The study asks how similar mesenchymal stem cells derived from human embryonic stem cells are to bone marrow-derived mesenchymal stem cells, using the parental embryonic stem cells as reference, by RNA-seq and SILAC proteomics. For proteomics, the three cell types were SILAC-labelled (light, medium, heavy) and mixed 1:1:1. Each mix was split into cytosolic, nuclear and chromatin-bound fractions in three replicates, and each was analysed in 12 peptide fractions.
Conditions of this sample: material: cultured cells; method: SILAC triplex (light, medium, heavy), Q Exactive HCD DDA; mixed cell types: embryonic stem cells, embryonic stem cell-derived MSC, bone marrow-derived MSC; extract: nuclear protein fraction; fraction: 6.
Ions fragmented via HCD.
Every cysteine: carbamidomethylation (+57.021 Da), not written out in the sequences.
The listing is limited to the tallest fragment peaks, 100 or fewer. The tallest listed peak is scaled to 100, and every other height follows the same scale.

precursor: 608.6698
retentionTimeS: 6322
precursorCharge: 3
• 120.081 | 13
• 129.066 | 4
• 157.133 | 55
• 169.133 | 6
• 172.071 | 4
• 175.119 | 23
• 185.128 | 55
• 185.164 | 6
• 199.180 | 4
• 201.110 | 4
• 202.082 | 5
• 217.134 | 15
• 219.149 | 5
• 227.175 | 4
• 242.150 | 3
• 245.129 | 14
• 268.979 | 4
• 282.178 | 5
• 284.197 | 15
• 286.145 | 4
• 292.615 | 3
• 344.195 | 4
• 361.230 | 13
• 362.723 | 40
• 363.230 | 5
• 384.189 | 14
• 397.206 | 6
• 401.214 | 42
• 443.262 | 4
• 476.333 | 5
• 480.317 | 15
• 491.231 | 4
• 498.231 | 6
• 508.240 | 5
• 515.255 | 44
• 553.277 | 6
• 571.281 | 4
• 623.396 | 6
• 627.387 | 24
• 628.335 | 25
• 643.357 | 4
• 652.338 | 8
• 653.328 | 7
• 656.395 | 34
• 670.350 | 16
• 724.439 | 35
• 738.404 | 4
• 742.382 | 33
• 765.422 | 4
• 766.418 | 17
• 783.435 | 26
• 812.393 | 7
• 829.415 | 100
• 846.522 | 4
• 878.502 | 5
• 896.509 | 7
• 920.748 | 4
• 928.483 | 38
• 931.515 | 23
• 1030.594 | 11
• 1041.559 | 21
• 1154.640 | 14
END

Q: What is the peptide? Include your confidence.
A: LAGAGNSVLLVSNLNPER [99%]

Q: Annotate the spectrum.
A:
829.415  y7
157.133  a2
185.128  b2
515.255  y4
401.214  y3
928.483  y8
742.382  y6
783.435  b9
628.335  y5
175.119  y1
1041.559  y9
670.350  b8
384.189  y3-NH3
1154.640  y10
652.338  b8-H2O
653.328  b8-NH3
896.509  b10
812.393  y7-NH3
498.231  y4-NH3
553.277  b7-H2O
202.082  internal-NS
878.502  b10-H2O
765.422  b9-H2O
199.180  internal-LL-CO
201.110  y3++
571.281  b7
172.071  internal-GN
129.066  internal-AG
227.175  internal-LL
242.150  b3

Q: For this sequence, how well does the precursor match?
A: The m/z calculates to 608.6706, so the error is -1.4 ppm.

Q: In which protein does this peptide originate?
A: Polypyrimidine tract-binding protein 1 (PTBP1, P26599), residues 357 to 374.